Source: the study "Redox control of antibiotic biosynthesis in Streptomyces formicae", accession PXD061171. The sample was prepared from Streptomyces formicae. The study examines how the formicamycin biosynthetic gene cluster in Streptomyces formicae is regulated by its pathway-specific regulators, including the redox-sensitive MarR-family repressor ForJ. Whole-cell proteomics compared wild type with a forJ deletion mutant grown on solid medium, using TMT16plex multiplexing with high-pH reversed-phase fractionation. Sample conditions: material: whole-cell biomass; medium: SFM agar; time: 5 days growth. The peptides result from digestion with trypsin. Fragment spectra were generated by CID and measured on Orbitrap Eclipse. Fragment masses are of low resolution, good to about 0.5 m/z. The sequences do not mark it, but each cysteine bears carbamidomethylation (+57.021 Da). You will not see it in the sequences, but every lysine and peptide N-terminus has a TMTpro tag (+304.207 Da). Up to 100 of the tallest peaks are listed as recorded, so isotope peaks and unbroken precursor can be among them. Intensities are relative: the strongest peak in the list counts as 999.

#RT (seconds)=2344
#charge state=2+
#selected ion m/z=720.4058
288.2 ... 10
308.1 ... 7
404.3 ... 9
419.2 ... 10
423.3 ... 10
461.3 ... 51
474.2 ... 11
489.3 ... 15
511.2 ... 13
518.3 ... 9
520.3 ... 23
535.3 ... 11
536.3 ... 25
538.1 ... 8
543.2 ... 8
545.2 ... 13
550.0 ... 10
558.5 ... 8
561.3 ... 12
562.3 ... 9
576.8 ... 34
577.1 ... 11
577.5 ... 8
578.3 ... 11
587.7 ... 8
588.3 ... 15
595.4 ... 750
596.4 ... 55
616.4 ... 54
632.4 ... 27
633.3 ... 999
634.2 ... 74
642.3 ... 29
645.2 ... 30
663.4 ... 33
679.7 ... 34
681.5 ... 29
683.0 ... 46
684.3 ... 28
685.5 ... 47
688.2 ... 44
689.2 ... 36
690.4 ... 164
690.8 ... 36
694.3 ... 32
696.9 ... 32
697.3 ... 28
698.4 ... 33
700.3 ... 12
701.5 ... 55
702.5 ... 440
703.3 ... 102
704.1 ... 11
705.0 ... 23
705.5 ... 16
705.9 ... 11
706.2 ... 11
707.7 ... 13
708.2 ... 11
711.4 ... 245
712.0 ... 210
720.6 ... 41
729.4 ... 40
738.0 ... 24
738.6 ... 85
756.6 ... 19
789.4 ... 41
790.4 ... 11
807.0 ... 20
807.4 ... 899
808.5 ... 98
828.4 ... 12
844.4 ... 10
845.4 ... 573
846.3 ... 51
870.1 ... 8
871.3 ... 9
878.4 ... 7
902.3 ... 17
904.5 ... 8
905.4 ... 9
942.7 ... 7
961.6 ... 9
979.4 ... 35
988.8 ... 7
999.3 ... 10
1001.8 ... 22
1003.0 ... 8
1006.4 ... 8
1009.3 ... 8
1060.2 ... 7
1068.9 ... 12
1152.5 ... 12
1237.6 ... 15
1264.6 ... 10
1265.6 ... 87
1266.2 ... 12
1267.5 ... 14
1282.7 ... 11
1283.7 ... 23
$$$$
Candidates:
1. RGDPDGHLLR | 0.99
Theoretical neutral mass: 1438.7965 Da | Error: +0.3 ppm | Measured neutral mass: 1438.797 Da | Order not fixed by the main ion series: G2-D3, P4-D5, G6-L9
Interpreted peaks: {"461.3": "b1+", "595.4": "y5+", "596.4": "y5+ isotope", "616.4": "b3-NH3+", "633.3": "b3+", "634.2": "b3+ isotope", "702.5": "a4+", "711.4": "prec-H2O++", "789.4": "y7-H2O+", "807.4": "y7+", "808.5": "y7+ isotope", "845.4": "b5+", "846.3": "b5+ isotope", "979.4": "y9+", "1265.6": "b9+"}